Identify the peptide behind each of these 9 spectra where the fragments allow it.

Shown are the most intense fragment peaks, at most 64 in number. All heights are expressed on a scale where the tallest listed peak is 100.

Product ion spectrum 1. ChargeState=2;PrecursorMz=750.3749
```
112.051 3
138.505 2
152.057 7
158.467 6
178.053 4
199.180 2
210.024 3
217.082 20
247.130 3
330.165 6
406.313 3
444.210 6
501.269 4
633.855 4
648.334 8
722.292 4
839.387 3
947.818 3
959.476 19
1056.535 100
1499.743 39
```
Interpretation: TDLNPPVDFPADAK
Est. probability: 0.90
Runners-up: none
Bond coverage: 6 of 13
Measured neutral mass: 1498.735 Da
Marked peaks: 217.08 [b2]; 330.17 [b3]; 444.21 [b4]; 501.27 [y5]; 648.33 [y6]; 959.48 [y9]; 1056.54 [y10]; 1499.74 [prec]

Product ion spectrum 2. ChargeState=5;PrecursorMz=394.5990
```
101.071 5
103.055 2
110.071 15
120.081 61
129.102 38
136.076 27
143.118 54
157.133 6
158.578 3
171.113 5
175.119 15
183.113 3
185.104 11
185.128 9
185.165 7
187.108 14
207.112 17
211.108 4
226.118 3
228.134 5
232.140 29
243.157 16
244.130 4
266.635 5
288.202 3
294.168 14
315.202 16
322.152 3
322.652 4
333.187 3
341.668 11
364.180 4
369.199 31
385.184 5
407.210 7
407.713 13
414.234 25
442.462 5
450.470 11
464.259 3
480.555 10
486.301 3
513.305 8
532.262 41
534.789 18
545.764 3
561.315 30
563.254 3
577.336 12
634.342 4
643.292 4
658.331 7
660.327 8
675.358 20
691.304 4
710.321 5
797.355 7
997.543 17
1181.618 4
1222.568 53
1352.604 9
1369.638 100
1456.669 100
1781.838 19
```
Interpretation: GIKDVSFDRSGFQYHGR
Est. probability: 0.99
Runners-up: none
Bond coverage: 10 of 16
Measured neutral mass: 1967.959 Da
Marked peaks: 101.07 [imm(Q)]; 110.07 [imm(H)]; 120.08 [imm(F)]; 136.08 [imm(Y)]; 143.12 [a2]; 171.11 [b2]; 175.12 [y1]; 185.10 [y3^2]; 187.11 [int. VS]; 232.14 [y2]; 244.13 [int. KD]; 266.64 [y4^2]; 322.15 [y5-17^2]; 369.20 [y3]; 414.23 [b4]; 513.31 [b5]; 532.26 [y4]; 545.76 [y9-17^2]; 643.29 [y5-17]; 660.33 [y5]; 1222.57 [y10]; 1352.60 [y11-17]; 1369.64 [y11]; 1456.67 [y12]; 1781.84 [y15-17]

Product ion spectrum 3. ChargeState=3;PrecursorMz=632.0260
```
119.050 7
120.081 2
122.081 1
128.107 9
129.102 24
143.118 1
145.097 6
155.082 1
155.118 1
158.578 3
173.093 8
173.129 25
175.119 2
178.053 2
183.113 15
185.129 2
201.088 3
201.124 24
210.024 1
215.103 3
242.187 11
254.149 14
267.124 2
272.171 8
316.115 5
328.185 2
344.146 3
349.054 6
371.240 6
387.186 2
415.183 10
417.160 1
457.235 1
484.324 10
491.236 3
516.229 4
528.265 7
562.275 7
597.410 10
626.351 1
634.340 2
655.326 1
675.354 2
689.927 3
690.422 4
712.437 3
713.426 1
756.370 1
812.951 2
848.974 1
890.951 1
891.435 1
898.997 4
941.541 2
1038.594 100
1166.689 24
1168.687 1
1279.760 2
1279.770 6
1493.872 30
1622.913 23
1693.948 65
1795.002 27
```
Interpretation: VTAEDVLKPGTADILVPR
Est. probability: 0.99
Runners-up: none
Bond coverage: 14 of 17
Measured neutral mass: 1893.056 Da
Marked peaks: 145.10 [int. TA-28]; 155.08 [int. PG]; 173.09 [int. TA]; 173.13 [a2]; 175.12 [y1]; 183.11 [b2-18]; 201.09 [int. AE]; 201.12 [b2]; 215.10 [int. DV]; 242.19 [int. LK]; 254.15 [b3-18]; 272.17 [y2]; 316.12 [int. AED]; 328.19 [int. DVL]; 344.15 [int. EDV]; 371.24 [y3]; 415.18 [int. AEDV]; 417.16 [int. TAED]; 484.32 [y4]; 516.23 [b5]; 597.41 [y5]; 626.35 [prec-17^3]; 689.93 [y13^2]; 690.42 [y13^2 13C]; 712.44 [y6]; 941.54 [y9]; 1038.59 [y10]; 1166.69 [y11]; 1279.77 [y12]; 1493.87 [y14]; 1622.91 [b16]; 1693.95 [y16]; 1795.00 [y17]

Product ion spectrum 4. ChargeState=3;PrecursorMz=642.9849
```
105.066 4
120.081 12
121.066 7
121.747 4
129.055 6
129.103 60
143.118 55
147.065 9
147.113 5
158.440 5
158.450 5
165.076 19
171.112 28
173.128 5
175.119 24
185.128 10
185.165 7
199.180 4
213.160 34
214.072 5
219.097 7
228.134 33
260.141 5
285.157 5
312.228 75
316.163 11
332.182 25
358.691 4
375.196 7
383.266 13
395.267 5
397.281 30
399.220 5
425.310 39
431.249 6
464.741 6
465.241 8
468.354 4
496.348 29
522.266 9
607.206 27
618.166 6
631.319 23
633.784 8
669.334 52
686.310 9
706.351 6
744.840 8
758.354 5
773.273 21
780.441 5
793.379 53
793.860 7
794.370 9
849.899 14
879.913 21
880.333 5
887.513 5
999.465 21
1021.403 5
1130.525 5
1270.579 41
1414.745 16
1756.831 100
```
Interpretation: AVLEERADDMKFFAER
Est. probability: 0.90
Runners-up: none
Bond coverage: 7 of 15
Measured neutral mass: 1925.933 Da
Marked peaks: 120.08 [imm(F)]; 143.12 [a2]; 171.11 [b2]; 175.12 [y1]; 375.20 [y3]; 399.22 [y6^2]; 464.74 [y7^2]; 522.27 [y4]; 669.33 [y5]; 999.47 [b9]; 1130.53 [b10]; 1756.83 [y14]

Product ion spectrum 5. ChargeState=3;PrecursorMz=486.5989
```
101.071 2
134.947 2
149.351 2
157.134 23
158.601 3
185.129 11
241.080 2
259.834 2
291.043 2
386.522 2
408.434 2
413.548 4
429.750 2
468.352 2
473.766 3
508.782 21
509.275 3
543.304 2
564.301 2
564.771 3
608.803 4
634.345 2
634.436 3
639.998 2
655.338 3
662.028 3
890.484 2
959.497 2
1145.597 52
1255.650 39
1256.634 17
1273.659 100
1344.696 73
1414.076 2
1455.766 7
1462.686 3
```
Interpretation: LAQEASQEAARRK
Est. probability: 0.90
Runners-up: none
Bond coverage: 5 of 12
Measured neutral mass: 1456.775 Da
Marked peaks: 101.07 [imm(Q)]; 157.13 [a2]; 185.13 [b2]; 429.75 [y7^2]; 508.78 [y9^2]; 564.30 [y10-18^2]; 1145.60 [y10]; 1255.65 [y11-18]; 1256.63 [y11-17]; 1273.66 [y11]; 1344.70 [y12]

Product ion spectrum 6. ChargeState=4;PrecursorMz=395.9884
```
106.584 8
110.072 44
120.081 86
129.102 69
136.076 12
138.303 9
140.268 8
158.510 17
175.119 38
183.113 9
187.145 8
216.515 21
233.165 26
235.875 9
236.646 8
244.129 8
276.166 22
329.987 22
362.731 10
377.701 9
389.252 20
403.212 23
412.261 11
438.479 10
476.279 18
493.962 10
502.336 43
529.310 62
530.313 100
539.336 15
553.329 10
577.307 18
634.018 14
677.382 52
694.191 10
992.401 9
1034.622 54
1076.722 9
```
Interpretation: GRVAALRVPGGASLTR
Est. probability: 0.90
Runners-up: none
Bond coverage: 7 of 15
Measured neutral mass: 1579.924 Da
Marked peaks: 175.12 [y1]; 276.17 [y2]; 362.73 [b7^2]; 389.25 [y3]; 412.26 [b8^2]; 476.28 [y4]; 529.31 [y5-18]; 553.33 [b12^2]; 1034.62 [b11]

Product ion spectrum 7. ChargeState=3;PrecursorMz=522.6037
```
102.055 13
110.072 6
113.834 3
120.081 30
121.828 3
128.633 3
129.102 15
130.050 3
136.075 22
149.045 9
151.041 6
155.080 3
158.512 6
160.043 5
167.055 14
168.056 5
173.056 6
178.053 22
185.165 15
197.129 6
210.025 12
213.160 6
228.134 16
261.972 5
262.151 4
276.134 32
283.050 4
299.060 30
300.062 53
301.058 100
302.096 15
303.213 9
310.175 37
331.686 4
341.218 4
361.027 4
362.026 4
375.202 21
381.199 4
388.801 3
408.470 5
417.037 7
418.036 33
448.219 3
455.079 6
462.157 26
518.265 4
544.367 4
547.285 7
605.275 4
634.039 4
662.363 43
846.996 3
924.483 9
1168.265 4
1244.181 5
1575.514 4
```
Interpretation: DGEIVQYVPFDKR
Est. probability: 0.90
Runners-up: none
Bond coverage: 5 of 12
Measured neutral mass: 1564.789 Da
Marked peaks: 102.06 [imm(E)]; 120.08 [imm(F)]; 136.08 [imm(Y)]; 173.06 [b2]; 302.10 [b3]; 303.21 [y2]; 331.69 [y5^2]; 518.27 [y8-17^2]; 662.36 [y5]; 924.48 [y7]

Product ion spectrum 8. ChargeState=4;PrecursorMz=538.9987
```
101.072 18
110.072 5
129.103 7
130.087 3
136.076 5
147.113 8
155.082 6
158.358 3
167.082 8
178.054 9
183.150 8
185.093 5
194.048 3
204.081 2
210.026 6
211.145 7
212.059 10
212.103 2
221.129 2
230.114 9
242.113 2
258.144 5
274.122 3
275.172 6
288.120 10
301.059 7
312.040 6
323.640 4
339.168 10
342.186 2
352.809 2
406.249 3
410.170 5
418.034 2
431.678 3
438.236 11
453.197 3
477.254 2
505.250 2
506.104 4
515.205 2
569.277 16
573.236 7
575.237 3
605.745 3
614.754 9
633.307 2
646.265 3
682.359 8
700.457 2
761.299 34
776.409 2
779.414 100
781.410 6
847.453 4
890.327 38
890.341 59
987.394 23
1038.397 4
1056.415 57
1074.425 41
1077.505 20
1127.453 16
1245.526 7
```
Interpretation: HGHNEADEPSATQPLMYQK
Est. probability: 0.99
Runners-up: none
Bond coverage: 13 of 18
Measured neutral mass: 2151.966 Da
Marked peaks: 101.07 [imm(Q)]; 110.07 [imm(H)]; 129.10 [y1-18]; 130.09 [y1-17]; 136.08 [imm(Y)]; 147.11 [y1]; 167.08 [int. PS-18]; 183.15 [int. PL-28]; 185.09 [int. PS]; 211.15 [int. PL]; 212.10 [int. TQ-18]; 230.11 [int. TQ]; 258.14 [y2-17]; 275.17 [y2]; 288.12 [b5^2]; 323.64 [b6^2]; 342.19 [int. PLM]; 438.24 [y3]; 505.25 [int. PLMY]; 569.28 [y4]; 573.24 [b11^2]; 575.24 [b5]; 614.75 [b12-18^2]; 633.31 [int. PLMYQ]; 646.27 [b6]; 682.36 [y5]; 761.30 [b7]; 779.41 [y6]; 890.34 [b8]; 987.39 [b9]; 1056.42 [b10-18]; 1074.43 [b10]; 1127.45 [b11-18]

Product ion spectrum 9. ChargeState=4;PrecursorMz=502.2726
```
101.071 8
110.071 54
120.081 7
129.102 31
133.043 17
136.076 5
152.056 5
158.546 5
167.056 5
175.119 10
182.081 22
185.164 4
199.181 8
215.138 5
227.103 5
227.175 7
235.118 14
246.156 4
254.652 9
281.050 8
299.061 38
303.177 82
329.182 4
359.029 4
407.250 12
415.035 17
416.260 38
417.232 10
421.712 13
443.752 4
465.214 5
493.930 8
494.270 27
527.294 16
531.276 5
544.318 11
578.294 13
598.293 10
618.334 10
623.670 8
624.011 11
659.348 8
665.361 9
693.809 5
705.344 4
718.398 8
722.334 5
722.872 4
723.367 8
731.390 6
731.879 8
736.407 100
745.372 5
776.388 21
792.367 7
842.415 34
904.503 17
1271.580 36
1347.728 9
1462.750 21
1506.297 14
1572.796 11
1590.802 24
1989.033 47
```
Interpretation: MVNINQKGVFLMSQAVAR
Est. probability: 0.60
Runners-up: none
Measured neutral mass: 2005.061 Da
Marked peaks: 101.07 [imm(Q)]; 120.08 [imm(F)]; 175.12 [y1]; 246.16 [y2]; 416.26 [y4]; 527.29 [y5-17]; 544.32 [y5]; 722.87 [b13-18^2]; 723.37 [b13-17^2]; 731.88 [b13^2]; 1462.75 [b13]; 1572.80 [b14-18]; 1590.80 [b14]

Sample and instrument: Biological source: Escherichia coli. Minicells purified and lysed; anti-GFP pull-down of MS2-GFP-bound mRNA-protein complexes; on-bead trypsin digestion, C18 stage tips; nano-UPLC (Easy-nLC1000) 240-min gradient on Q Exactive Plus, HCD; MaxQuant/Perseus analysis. Proteins were cut into peptides with trypsin. Spectra from Q Exactive Plus. The software merged each recognised isotope cluster into one peak at charge 1.